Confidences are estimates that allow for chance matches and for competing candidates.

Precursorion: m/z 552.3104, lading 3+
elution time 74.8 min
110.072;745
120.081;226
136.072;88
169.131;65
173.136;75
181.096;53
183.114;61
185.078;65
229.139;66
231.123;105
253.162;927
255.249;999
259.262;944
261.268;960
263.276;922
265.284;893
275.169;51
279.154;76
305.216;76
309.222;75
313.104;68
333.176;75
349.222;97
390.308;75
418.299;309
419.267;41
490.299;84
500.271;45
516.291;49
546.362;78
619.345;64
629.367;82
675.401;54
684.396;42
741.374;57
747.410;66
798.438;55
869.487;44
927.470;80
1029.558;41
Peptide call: [TMTpro]-IHAGDEVIQVNR (very likely, 90%)
Monoisotopic mass: 1653.9123 Da
Mass error: -1.8 ppm
Bonds covered: 5 of 11
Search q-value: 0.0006
Precursor neutral mass: 1653.909 Da
Order not shown by the fragments: H2-D5, Q9-R12
Ion assignments: 110.07 = immonium H, 418.30 = b1, 629.37 = y5, 927.47 = b6, 390.31 = a1, 798.44 = b5, 516.29 = y4

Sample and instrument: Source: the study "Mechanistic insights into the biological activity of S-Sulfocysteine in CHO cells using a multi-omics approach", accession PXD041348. Organism of origin: Cricetulus griseus. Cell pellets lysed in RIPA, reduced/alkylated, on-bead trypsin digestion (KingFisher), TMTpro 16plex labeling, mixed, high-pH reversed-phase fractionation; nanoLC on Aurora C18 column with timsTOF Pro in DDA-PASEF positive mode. Experimental condition: run type: fraction series; strain: CHO-K1 GS; material: cells; extract: tryptic peptides, high pH reversed-phase fraction; fraction: fraction 2. Proteolysis was carried out with trypsin. Instrument for these spectra: timsTOF Pro.